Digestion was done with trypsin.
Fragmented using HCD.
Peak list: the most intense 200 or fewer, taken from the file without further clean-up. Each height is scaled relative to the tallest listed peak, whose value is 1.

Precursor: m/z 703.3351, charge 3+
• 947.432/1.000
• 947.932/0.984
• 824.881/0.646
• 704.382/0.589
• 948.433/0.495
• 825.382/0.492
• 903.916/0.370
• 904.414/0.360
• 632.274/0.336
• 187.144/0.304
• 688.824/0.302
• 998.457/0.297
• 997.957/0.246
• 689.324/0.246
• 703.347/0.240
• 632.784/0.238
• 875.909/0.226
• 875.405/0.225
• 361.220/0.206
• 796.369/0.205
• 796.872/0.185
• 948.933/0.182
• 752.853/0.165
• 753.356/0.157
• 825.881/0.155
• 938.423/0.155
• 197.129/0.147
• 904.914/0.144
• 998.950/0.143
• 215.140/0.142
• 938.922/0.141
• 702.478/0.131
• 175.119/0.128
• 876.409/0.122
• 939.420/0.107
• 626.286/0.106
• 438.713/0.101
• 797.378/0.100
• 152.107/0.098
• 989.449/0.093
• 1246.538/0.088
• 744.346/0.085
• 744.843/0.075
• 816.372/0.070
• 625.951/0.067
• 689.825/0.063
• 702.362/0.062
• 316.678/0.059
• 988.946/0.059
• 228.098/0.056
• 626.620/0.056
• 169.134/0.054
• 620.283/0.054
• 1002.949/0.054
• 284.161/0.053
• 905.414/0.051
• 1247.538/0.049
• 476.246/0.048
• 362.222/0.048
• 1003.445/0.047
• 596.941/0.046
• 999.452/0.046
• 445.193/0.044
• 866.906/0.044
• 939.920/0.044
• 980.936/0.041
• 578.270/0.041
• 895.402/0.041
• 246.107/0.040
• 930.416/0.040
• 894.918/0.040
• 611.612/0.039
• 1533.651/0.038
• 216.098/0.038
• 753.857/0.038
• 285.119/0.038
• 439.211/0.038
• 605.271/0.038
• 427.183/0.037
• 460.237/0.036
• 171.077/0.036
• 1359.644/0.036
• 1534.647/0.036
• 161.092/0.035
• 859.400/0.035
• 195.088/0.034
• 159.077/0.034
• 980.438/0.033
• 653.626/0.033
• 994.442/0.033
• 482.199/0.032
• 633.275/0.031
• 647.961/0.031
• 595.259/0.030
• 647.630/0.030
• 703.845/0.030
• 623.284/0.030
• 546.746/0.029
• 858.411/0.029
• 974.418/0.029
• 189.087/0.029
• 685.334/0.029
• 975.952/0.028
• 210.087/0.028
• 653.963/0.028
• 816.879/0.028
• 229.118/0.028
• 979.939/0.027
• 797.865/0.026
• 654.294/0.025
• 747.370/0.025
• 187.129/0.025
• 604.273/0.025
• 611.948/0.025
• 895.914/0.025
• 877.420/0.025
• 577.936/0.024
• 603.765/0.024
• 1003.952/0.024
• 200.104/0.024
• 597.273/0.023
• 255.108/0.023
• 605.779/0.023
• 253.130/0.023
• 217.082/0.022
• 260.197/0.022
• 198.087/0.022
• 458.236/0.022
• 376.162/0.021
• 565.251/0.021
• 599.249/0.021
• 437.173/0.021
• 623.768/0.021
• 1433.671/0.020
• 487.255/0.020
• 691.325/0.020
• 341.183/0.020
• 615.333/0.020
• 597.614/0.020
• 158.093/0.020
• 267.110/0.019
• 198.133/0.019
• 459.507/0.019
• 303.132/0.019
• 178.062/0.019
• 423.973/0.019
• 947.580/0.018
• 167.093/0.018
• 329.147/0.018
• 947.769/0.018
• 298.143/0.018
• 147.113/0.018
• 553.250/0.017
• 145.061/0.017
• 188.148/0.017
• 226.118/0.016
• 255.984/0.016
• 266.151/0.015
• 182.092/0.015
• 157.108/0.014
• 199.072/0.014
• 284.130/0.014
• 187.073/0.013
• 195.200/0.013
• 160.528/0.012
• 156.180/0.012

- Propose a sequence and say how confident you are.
  - LTSGTGSQLGNTDEDRDSVR (99%)

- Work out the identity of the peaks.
  145.061	internal SG
157.108	y1-H2O
158.093	y1-NH3
159.077	internal GT
161.092	internal TS-CO
171.077	internal TS-H2O
175.119	y1
187.144	a2
188.148	a2 iso1
189.087	internal TS
197.129	b2-H2O
198.087	internal SQ-H2O
198.133	b2-H2O iso1
199.072	internal TD-H2O
215.140	b2
216.098	internal SQ
217.082	internal TD
228.098	internal TSG-H2O
246.107	internal TSG
284.161	b3-H2O
303.132	internal SGTG
316.678	y5^2
341.183	b4-H2O
361.220	y3
362.222	y3 iso1
438.713	y7^2
439.211	y7^2 iso1
458.236	y4-H2O
460.237	b5
476.246	y4
546.746	y9^2
595.259	y10-NH3^2
623.768	y11-NH3^2
688.824	y12^2
689.324	y12^2 iso1
689.825	y12^2 iso2
744.346	y13-NH3^2
744.843	y13-NH3^2 iso1
747.370	y6
752.853	y13^2
753.356	y13^2 iso1
753.857	y13^2 iso2
796.369	y14^2
796.872	y14^2 iso1
797.378	y14^2 iso2
816.372	y15-NH3^2
816.879	y15-NH3^2 iso1
824.881	y15^2
825.382	y15^2 iso1
825.881	y15^2 iso2
858.411	y7-H2O
875.405	y16^2
875.909	y16^2 iso1
876.409	y16^2 iso2
894.918	y17-H2O^2
895.402	y17-NH3^2
903.916	y17^2
904.414	y17^2 iso1
904.914	y17^2 iso2
905.414	y17^2 iso3
938.423	y18-H2O^2
938.922	y18-H2O^2 iso1
939.420	y18-H2O^2 iso2
939.920	y18-H2O^2 iso3
947.432	y18^2
947.932	y18^2 iso1
948.433	y18^2 iso2
948.933	y18^2 iso3
974.418	y8-NH3
988.946	y19-H2O^2
989.449	y19-NH3^2
997.957	y19^2
998.457	y19^2 iso1
998.950	y19^2 iso2
999.452	y19^2 iso3
1246.538	y11-NH3
1247.538	y11-NH3 iso1

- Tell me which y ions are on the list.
  y1, y3, y4, y5, y6, y7, y9, y12, y13, y14, y15, y16, y17, y18 and y19.

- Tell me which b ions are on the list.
  b2 and b5.